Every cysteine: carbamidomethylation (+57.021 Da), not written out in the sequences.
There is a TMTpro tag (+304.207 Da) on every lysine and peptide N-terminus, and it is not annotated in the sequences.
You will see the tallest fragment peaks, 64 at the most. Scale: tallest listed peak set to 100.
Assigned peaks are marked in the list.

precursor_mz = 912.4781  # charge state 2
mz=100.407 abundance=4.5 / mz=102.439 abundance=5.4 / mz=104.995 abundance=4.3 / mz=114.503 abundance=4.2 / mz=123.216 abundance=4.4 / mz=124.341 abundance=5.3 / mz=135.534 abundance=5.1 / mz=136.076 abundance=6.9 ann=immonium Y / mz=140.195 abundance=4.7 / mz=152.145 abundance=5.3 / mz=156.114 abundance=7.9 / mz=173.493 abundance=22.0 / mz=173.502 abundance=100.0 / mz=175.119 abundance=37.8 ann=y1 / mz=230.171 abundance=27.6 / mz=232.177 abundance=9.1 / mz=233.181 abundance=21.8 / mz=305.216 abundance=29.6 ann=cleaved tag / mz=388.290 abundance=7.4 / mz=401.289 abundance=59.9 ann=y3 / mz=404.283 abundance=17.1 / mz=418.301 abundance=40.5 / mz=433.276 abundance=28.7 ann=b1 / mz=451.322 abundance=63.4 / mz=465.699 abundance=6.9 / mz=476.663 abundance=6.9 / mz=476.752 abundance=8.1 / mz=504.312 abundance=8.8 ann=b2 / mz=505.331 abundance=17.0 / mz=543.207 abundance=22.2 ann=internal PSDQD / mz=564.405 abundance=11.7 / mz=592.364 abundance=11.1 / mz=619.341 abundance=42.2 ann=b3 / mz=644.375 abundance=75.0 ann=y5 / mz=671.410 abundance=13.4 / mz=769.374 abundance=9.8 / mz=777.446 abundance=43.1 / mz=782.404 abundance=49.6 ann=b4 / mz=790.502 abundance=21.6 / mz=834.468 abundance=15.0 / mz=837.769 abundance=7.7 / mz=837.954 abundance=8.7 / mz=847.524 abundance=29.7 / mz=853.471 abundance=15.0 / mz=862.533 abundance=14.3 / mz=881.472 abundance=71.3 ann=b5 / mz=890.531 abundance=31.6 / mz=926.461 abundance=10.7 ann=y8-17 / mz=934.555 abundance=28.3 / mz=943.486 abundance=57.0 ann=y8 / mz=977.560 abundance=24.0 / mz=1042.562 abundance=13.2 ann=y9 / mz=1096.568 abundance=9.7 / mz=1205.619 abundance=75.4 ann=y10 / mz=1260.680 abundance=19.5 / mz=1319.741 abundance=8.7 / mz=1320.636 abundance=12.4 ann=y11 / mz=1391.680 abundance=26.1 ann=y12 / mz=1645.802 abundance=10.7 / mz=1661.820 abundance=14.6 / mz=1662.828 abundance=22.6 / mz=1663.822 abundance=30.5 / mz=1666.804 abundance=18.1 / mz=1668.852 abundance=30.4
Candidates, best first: {"QADYVPSDQDLLR": "secure, 99%"}
PTMs: only the fixed ones; Bond coverage: 8 of 12; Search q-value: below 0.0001; Source protein: Guanine nucleotide-binding protein G(s) subunit alpha isoforms XLas (Gnas, Q6R0H7); Residues: 926-938; Species: Mus musculus; Neutral mass: 1822.942 Da; Order taken from the database: P6-D8, Q9-D10
Further peaks fit a co-eluting peptide: LSSGQISGPEIK [z=2] - y1 451.322, b2 505.331, y2 564.405, b3 592.364, b5 777.446, y4 790.502, y5 847.524, b6 890.531, y6 934.555, b7 977.560, b10 1260.680

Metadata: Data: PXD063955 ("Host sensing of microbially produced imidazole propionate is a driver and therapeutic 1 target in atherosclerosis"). Species: Mus musculus. Digestion enzyme: trypsin. Run on Orbitrap Fusion, fragmented with HCD.